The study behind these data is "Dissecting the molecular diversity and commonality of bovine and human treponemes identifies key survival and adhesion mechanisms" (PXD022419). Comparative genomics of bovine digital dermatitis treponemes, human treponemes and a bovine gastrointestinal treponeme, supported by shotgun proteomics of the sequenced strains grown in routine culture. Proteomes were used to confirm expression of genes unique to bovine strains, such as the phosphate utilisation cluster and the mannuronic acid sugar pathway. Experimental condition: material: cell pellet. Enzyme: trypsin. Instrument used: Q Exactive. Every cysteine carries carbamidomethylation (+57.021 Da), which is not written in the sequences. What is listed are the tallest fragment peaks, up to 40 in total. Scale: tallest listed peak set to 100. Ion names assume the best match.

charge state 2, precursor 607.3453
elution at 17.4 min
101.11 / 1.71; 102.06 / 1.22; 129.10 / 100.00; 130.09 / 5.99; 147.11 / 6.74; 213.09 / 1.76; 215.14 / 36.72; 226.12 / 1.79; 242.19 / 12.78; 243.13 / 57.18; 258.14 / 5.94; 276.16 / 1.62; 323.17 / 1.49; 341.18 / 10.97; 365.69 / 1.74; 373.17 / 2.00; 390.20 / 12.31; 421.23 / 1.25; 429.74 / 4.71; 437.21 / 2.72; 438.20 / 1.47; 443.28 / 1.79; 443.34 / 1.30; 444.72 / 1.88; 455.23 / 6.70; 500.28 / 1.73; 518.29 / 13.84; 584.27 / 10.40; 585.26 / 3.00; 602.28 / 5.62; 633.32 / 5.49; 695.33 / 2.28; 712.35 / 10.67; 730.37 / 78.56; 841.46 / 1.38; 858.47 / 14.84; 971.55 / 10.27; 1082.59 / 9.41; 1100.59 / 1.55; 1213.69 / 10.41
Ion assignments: 101.11 imm(K) | 102.06 imm(E) | 129.10 y1-H2O | 130.09 y1-NH3 | 147.11 y1 | 213.09 internal PD | 215.14 a2 | 242.19 internal IK | 243.13 b2 | 258.14 y2-H2O | 276.16 y2 | 341.18 internal KPD | 365.69 y6++ | 373.17 y3-NH3 | 390.20 y3 | 421.23 y7-NH3++ | 429.74 y7++ | 455.23 internal PDKN | 500.28 y4-H2O | 518.29 y4 | 584.27 internal PDKNE | 633.32 y5 | 730.37 y6 | 858.47 y7 | 971.55 y8 | 1082.59 y9-H2O | 1100.59 y9 | 1213.69 precursor
Candidates, best first:
1. IEIKPDKNEK: 99%
Elemental formula: C53H92N14O18; Precursor mass error: +3.8 ppm; Share of listed intensity explained: 92%; Backbone bonds with an ion: 9 of 9; Source protein: DUF2715 domain-containing protein (FUT82_09755, A0A0B7GY70); Neutral mass: 1212.676 Da